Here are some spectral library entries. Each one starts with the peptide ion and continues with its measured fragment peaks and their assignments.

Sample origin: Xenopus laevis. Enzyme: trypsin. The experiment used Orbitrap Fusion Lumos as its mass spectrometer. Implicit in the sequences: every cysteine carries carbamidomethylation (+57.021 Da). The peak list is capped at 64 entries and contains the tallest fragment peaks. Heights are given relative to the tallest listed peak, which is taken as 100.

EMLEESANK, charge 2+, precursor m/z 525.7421
```
100.216(2)
102.055(3) = a1+
104.053(2) = immonium M
110.071(2)
111.151(2)
129.102(9) = y1-H2O+
130.086(3) = y1-NH3+
145.060(4)
147.113(7) = y1+
155.081(3)
159.076(10)
167.081(6)
175.119(2)
178.319(5)
185.091(5)
187.071(6)
215.084(2)
216.096(2)
216.134(2)
233.095(11) = a2+
234.145(14)
241.986(6)
243.135(3)
250.988(5)
261.090(3) = b2+
261.155(3) = y2+
301.061(4)
332.195(3) = y3+
400.049(3)
419.226(4) = y4+
455.954(5)
464.957(100)
465.952(35)
473.958(5)
474.953(8)
499.677(3)
505.741(3)
548.265(3) = y5+
632.026(3)
677.314(5) = y6+
790.402(3) = y7+
```
Assignment confidence: 0.98

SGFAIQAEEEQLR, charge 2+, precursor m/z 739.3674
```
101.071(4) = immonium Q
101.957(2)
102.579(2)
120.072(5)
120.081(84) = immonium F
128.201(3)
129.101(6)
130.087(3)
147.112(5)
157.133(6) = int. AI-CO
175.119(13) = y1+
185.128(6) = int. AI
210.026(5)
219.114(7) = int. FA
233.165(23)
234.377(5)
242.151(8) = int. IQ
243.133(4)
247.107(8)
248.159(6)
258.109(6) = int. EQ
261.160(19)
276.135(8) = int. GFA
288.203(7) = y2+
292.129(100) = b3+
292.166(5)
318.146(5)
335.172(12) = a4+
345.156(12) = b4-H2O+
356.219(4)
360.191(6)
363.167(70) = b4+
367.358(4)
376.219(6)
416.260(7) = y3+
431.229(8)
448.254(8) = a5+
476.249(6) = b5+
489.303(7)
545.304(6) = y4+
666.734(5)
674.343(7) = y5+
803.388(18) = y6+
874.422(35) = y7+
984.470(7) = y8-H2O+
985.470(9) = y8-H2O+ M+1
1002.483(41) = y8+
1115.566(21) = y9+
1186.631(7)
```
Assignment confidence: 0.99